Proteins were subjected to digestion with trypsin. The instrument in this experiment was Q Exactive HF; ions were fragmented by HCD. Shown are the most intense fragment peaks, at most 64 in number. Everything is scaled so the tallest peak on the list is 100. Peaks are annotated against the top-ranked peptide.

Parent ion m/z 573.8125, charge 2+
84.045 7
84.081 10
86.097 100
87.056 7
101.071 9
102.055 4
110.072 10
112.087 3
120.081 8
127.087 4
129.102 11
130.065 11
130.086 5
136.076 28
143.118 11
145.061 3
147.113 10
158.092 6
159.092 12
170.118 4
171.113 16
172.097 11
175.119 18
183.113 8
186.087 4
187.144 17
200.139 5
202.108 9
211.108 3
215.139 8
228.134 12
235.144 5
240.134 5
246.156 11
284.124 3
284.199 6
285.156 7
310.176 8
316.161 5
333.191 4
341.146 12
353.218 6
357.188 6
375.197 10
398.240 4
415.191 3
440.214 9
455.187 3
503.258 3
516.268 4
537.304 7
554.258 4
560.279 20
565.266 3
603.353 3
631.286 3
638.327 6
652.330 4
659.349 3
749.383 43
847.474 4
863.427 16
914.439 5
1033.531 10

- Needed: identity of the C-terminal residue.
  It is lysine (K).

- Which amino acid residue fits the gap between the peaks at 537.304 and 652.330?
  It works out to 115.026, which fits aspartate (D) (residue mass 115.027).

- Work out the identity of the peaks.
  y1 at 147.11 | y2 at 310.18 | y4 at 537.30 | y5 at 652.33 | y6 at 749.38 | y6++ at 375.20 | y7 at 863.43 | y9 at 1033.53 | b2 at 171.11 | b3 at 284.20 | b4 at 398.24 | y1-H2O at 129.10 | y1-NH3 at 130.09 | a2 at 143.12 | int. LN-CO at 200.14 | int. LN at 228.13 | int. GLN at 285.16 | int. PDQ at 341.15 | int. LNPD at 440.21 | int. NPDQ at 455.19 | Q-NH3 immonium at 84.05 | K-NH3 immonium at 84.08 | L/I immonium at 86.10 | N immonium at 87.06 | Q immonium at 101.07 | Y immonium at 136.08

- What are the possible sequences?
  LGLNPDQVYK (prob. 99%)

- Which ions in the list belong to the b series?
  b2, b3 and b4.

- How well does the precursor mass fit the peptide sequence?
  The expected m/z is 573.8113, making the error +2.1 ppm.

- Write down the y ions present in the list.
  y1, y2, y4, y5, y6, y7 and y9.